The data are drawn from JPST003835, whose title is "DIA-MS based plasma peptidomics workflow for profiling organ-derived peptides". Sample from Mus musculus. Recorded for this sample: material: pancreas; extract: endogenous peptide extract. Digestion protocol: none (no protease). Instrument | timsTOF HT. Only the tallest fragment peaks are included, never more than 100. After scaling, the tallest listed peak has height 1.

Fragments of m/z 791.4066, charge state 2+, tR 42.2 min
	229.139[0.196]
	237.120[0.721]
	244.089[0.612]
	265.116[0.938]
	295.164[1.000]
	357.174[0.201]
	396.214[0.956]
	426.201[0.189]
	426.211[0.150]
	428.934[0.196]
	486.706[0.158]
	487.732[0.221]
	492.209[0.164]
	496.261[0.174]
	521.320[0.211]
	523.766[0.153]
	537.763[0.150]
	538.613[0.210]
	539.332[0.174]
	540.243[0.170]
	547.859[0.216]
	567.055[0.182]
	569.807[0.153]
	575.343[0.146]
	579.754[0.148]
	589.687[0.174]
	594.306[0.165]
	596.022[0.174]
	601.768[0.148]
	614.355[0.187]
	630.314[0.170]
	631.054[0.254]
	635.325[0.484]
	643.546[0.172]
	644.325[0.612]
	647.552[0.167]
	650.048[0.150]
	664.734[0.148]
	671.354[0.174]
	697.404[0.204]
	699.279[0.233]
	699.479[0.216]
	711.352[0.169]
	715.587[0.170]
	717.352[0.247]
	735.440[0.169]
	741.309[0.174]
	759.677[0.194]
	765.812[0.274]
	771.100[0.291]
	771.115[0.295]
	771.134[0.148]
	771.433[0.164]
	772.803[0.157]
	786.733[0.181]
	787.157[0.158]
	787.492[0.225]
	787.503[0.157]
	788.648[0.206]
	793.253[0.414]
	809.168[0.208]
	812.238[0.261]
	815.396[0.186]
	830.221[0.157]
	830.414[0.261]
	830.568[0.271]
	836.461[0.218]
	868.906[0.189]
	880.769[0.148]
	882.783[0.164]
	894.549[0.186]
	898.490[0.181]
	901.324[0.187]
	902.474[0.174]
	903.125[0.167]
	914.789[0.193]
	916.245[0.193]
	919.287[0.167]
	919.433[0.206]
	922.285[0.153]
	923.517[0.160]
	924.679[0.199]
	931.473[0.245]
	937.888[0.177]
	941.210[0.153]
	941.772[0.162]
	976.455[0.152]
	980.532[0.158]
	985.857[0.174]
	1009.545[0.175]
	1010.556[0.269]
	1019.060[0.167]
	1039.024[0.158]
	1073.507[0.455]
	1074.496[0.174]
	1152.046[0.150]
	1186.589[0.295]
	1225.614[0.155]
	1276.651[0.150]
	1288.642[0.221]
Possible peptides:
1. DQLSEDASKVITYL - very strong, 99%
Mods: none
Molecular formula: C69H112N16O26
Calculated mass: 1580.7934 Da
Matched intensity: 26%
Bonds covered: 8 of 13
From protein: Secretogranin-2 (Scg2, Q03517)
Residues: 303-316
Species: Mus musculus
Matched peaks: y2 (295.164), y3 (396.214), b2 (244.089), b12++ (644.325), b12-H2O++ (635.325), b10 (1073.507), b11 (1186.589), b13-NH3++ (717.352), b9++ (487.732), b3 (357.174), b4-H2O (426.201), y9 (1009.545), b7-H2O (741.309), y11 (1225.614), y10++ (569.807)